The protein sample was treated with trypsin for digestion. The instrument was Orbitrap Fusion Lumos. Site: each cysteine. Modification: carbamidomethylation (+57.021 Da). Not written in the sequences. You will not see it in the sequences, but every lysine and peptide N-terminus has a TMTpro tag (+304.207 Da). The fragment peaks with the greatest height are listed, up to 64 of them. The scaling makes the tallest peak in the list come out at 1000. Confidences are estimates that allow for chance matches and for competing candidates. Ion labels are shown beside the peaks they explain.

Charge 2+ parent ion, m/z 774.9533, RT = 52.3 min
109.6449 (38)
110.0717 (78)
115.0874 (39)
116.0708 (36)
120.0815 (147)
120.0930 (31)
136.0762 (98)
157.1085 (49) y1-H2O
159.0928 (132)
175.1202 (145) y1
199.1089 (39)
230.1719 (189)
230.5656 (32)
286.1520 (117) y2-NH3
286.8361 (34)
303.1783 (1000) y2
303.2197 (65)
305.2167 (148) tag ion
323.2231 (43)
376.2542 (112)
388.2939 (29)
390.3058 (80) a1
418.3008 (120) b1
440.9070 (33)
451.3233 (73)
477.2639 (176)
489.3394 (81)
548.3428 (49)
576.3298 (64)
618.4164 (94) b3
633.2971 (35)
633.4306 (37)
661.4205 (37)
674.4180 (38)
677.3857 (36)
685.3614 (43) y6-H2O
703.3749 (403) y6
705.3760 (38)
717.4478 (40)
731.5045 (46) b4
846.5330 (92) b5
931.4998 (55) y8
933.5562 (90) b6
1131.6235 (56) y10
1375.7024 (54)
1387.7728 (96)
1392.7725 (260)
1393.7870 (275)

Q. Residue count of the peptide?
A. Number of residues: 11.

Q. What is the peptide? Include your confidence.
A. LSLLDSVVDQR (99%)

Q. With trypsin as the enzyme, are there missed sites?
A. There are none.

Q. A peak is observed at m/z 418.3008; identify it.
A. What appears at m/z 418.3008 is b1, namely the first residue (L), charge 1+.

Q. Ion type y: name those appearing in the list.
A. y1, y2, y6, y8 and y10.